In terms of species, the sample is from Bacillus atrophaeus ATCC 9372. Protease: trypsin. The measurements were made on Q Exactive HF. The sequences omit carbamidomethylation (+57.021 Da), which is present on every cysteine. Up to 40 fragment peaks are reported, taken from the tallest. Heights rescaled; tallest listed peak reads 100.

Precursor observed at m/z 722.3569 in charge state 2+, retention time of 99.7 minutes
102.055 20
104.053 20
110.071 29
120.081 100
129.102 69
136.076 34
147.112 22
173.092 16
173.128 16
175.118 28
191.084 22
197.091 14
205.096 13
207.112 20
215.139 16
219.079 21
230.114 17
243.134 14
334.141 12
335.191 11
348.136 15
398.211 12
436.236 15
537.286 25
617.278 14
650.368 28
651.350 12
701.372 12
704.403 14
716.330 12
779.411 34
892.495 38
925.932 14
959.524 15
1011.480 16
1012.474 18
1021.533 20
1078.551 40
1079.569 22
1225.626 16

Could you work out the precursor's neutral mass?
Take the m/z, subtract 1.00728, multiply what remains by 2, and you get 1442.699 Da.

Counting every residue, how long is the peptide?
It contains 13 residues.

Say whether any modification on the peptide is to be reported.
Modifications to report: none.

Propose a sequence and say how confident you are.
MSFGELELTTSTK, 99%

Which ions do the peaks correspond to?
147.112 y1, 335.191 y3, 436.236 y4, 537.286 y5, 650.368 y6, 779.411 y7, 892.495 y8, 1021.533 y9, 1078.551 y10, 1225.626 y11, 219.079 b2, 129.102 y1-H2O, 348.136 b3-H2O, 191.084 a2, 205.096 int(FG), 215.139 int(LT), 243.134 int(EL), 334.141 int(FGE), 102.055 immonium E, 104.053 immonium M, 120.081 immonium F